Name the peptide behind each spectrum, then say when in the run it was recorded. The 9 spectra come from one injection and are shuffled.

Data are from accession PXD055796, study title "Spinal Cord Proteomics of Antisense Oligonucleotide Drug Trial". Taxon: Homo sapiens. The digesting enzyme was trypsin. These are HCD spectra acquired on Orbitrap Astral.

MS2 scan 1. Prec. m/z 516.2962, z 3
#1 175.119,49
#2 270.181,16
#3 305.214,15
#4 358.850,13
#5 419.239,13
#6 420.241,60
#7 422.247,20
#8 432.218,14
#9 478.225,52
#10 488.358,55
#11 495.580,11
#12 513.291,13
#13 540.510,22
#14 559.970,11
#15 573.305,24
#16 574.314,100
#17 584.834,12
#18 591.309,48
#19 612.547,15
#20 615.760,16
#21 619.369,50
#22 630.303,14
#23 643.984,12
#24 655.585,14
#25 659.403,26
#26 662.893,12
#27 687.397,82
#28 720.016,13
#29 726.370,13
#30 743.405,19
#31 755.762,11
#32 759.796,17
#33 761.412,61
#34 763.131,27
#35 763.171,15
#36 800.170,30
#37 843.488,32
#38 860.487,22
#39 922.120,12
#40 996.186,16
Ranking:
1. [+304.2071]-DPGIVGLLTSDR (0.99)
Peak labels: [(175.12, "y1 +R"), (478.23, "y4 +TSD"), (591.31, "y5 +L"), (761.41, "y7 +GL"), (860.49, "y8 +V"), (420.24, "b1 +[+304.2071]-D"), (574.31, "b3 +PG"), (687.40, "b4 +I"), (843.49, "b6 +VG"), (743.41, "y7-H2O"), (659.40, "a4"), (270.18, "int(GIV)"), (305.21, "tag ion")]
Recorded at 10.6 min

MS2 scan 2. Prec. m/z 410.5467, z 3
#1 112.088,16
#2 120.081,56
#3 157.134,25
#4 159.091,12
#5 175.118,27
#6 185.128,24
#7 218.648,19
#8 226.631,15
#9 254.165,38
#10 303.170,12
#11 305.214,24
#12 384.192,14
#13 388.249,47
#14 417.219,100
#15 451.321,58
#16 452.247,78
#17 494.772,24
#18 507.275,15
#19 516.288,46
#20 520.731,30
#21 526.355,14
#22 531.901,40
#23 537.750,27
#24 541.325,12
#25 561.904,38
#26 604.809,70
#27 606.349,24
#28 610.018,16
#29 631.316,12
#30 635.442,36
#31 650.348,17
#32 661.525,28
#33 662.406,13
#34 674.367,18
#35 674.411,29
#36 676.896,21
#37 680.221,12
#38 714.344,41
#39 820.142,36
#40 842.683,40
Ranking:
1. [+304.2071]-M[+15.9949]FDVGGQR (0.99)
Peak labels: [(175.12, "y1 +R"), (417.22, "y4 +GGQ"), (516.29, "y5 +V"), (631.32, "y6 +D"), (452.25, "b1 +[+304.2071]-M[+15.9949]"), (714.34, "b3 +FD"), (650.35, "b3-CH4SO"), (112.09, "immonium R-NH3"), (120.08, "immonium F"), (305.21, "tag ion")]
Recorded at 2.5 min

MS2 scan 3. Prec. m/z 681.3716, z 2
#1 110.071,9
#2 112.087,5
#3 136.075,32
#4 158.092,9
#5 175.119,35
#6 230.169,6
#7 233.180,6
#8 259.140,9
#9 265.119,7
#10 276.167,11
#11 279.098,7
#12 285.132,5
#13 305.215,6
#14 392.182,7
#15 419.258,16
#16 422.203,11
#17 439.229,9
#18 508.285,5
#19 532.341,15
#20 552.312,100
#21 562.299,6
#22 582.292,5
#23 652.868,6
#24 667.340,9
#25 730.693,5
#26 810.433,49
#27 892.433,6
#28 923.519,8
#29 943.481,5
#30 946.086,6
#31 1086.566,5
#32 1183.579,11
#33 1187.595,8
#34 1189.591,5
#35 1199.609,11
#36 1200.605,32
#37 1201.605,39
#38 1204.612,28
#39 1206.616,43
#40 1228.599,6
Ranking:
1. [+304.2071]-NLYDLYTR (0.99)
Peak labels: [(175.12, "y1 +R"), (276.17, "y2 +T"), (439.23, "y3 +Y"), (552.31, "y4 +L"), (667.34, "y5 +D"), (943.48, "y7 +LY"), (419.26, "b1 +[+304.2071]-N"), (532.34, "b2 +L"), (810.43, "b4 +YD"), (923.52, "b5 +L"), (1086.57, "b6 +Y"), (158.09, "y1-NH3"), (259.14, "y2-NH3"), (422.20, "y3-NH3"), (265.12, "int(YT)"), (279.10, "int(YD)"), (392.18, "int(LYD)"), (112.09, "immonium R-NH3"), (136.08, "immonium Y"), (305.22, "tag ion")]
Recorded at 6.5 min

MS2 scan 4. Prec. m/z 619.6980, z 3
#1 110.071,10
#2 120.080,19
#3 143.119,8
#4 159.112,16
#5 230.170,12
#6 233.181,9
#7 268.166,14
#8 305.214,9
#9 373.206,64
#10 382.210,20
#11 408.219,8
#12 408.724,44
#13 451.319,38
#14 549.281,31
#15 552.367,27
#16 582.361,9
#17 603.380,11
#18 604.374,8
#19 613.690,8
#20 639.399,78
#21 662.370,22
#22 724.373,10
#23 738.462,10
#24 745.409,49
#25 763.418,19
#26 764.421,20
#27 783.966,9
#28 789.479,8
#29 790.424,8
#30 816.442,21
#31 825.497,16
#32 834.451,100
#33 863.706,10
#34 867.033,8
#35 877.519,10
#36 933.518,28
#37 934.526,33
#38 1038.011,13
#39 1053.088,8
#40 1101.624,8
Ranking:
1. [+304.2071]-EDLTAVVSVSTK[+304.2071] (0.99)
Peak labels: [(451.32, "y1 +K[+304.2071]"), (552.37, "y2 +T"), (639.40, "y3 +S"), (738.46, "y4 +V"), (825.50, "y5 +S"), (549.28, "b2 +[+304.2071]-ED"), (662.37, "b3 +L"), (763.42, "b4 +T"), (834.45, "b5 +A"), (933.52, "b6 +V"), (745.41, "b4-H2O"), (816.44, "b5-H2O"), (613.69, "p-H2O+++"), (373.21, "int(VSVS)"), (305.21, "tag ion"), (934.53, "b6 isotope")]
Recorded at 8.8 min

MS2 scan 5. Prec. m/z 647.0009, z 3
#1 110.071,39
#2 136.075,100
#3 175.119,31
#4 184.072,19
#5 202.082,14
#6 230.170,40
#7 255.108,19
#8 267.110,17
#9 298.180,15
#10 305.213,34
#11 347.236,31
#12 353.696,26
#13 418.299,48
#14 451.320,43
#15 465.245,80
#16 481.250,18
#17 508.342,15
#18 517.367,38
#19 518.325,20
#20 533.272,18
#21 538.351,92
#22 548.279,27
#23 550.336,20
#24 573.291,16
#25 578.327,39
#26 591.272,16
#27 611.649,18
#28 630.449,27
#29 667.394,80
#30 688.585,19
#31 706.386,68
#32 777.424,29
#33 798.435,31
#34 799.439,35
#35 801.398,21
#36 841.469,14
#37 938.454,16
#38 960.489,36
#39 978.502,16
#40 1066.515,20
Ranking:
1. [+304.2071]-C[+57.0215]LQANSYMESK[+304.2071] (0.99)
Peak labels: [(451.32, "y1 +K[+304.2071]"), (538.35, "y2 +S"), (667.39, "y3 +E"), (798.44, "y4 +M"), (481.25, "y5++ +Y"), (465.25, "b1 +[+304.2071]-C[+57.0215]"), (578.33, "b2 +L"), (706.39, "b3 +Q"), (777.42, "b4 +A"), (978.50, "b6 +NS"), (960.49, "b6-H2O"), (550.34, "a2"), (184.07, "int(NS-H2O)"), (202.08, "int(NS)"), (136.08, "immonium Y"), (305.21, "tag ion")]
Recorded at 4.9 min

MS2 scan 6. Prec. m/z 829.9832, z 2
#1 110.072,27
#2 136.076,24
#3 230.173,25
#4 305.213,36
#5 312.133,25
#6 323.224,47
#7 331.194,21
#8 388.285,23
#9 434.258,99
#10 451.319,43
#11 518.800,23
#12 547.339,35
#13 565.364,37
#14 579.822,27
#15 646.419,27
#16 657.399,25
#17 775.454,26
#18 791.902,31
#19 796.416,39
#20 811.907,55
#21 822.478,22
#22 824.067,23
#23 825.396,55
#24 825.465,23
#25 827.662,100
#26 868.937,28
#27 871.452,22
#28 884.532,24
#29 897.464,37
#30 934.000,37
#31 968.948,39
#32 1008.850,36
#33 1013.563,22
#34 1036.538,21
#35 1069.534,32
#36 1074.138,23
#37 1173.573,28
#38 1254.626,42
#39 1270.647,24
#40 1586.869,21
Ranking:
1. [+304.2071]-EIVETFANK[+304.2071] (0.99)
Peak labels: [(451.32, "y1 +K[+304.2071]"), (565.36, "y2 +N"), (884.53, "y5 +TFA"), (1013.56, "y6 +E"), (434.26, "b1 +[+304.2071]-E"), (547.34, "b2 +I"), (646.42, "b3 +V"), (775.45, "b4 +E"), (305.21, "tag ion")]
Recorded at 7.8 min

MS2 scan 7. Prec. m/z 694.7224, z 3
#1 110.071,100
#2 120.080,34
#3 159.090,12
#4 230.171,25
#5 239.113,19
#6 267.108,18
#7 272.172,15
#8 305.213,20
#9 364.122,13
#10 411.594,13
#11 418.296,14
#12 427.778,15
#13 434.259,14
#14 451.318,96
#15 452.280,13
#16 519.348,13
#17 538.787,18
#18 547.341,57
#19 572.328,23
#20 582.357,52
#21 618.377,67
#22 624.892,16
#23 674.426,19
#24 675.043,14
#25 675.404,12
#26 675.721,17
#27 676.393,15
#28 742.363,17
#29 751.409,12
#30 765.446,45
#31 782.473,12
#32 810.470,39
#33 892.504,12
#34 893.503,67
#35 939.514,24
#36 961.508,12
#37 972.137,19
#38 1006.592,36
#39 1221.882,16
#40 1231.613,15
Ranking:
1. [+304.2071]-EIAFQLHEDLMK[+304.2071] (0.99)
Peak labels: [(451.32, "y1 +K[+304.2071]"), (582.36, "y2 +M"), (810.47, "y4 +DL"), (939.51, "y5 +E"), (538.79, "y6++ +H"), (434.26, "b1 +[+304.2071]-E"), (547.34, "b2 +I"), (618.38, "b3 +A"), (765.45, "b4 +F"), (893.50, "b5 +Q"), (1006.59, "b6 +L"), (572.33, "b7++ +H"), (519.35, "a2"), (239.11, "int(HE-CO)"), (267.11, "int(HE)"), (110.07, "immonium H"), (120.08, "immonium F"), (305.21, "tag ion")]
Recorded at 9.7 min

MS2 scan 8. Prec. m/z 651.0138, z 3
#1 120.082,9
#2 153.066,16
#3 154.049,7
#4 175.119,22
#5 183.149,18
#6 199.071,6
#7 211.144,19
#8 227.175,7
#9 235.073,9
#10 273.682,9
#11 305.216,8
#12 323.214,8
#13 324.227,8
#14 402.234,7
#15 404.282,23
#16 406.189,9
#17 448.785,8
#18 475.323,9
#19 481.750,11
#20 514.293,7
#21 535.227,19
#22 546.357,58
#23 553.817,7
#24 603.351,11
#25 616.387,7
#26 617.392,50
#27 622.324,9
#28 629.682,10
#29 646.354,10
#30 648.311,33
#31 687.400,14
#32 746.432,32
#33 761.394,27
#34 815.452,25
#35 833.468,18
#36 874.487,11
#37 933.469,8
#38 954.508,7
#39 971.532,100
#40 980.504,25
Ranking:
1. [+304.2071]-VAAAESM[+15.9949]PLLLEC[+57.0215]AR (0.99)
Peak labels: [(175.12, "y1 +R"), (406.19, "y3 +C[+57.0215]A"), (535.23, "y4 +E"), (648.31, "y5 +L"), (761.39, "y6 +L"), (874.49, "y7 +L"), (971.53, "y8 +P"), (404.28, "b1 +[+304.2071]-V"), (475.32, "b2 +A"), (546.36, "b3 +A"), (617.39, "b4 +A"), (746.43, "b5 +E"), (833.47, "b6 +S"), (980.50, "b7 +M[+15.9949]"), (954.51, "y8-NH3"), (815.45, "b6-H2O"), (629.68, "p-CH4SO+++"), (183.15, "int(PL-CO)"), (211.14, "int(PL)"), (227.18, "int(LL)"), (235.07, "int(SM[+15.9949])"), (324.23, "int(PLL)"), (305.22, "tag ion")]
Recorded at 8.1 min

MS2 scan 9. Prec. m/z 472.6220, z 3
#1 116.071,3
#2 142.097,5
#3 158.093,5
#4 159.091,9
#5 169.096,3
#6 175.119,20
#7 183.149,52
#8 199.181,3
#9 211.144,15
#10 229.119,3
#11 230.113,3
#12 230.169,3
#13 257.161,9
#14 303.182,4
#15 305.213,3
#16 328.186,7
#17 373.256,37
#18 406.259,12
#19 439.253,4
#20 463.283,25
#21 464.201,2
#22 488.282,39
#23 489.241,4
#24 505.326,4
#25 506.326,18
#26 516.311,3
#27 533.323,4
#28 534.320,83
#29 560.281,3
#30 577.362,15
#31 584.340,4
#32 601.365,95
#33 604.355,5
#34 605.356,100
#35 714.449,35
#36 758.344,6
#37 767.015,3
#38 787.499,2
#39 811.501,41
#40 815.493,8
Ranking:
1. [+304.2071]-TGAAPIIDVVR (0.99)
Peak labels: [(175.12, "y1 +R"), (373.26, "y3 +VV"), (488.28, "y4 +D"), (601.37, "y5 +I"), (714.45, "y6 +I"), (811.50, "y7 +P"), (406.26, "b1 +[+304.2071]-T"), (463.28, "b2 +G"), (534.32, "b3 +A"), (605.36, "b4 +A"), (815.49, "b6 +PI"), (158.09, "y1-NH3"), (257.16, "y2-NH3"), (584.34, "y5-NH3"), (516.31, "b3-H2O"), (506.33, "a3"), (577.36, "a4"), (787.50, "a6"), (169.10, "int(AP)"), (183.15, "int(PI-CO)"), (211.14, "int(PI)"), (229.12, "int(ID)"), (328.19, "int(IDV)"), (439.25, "int(PIID)"), (305.21, "tag ion")]
Recorded at 7.5 min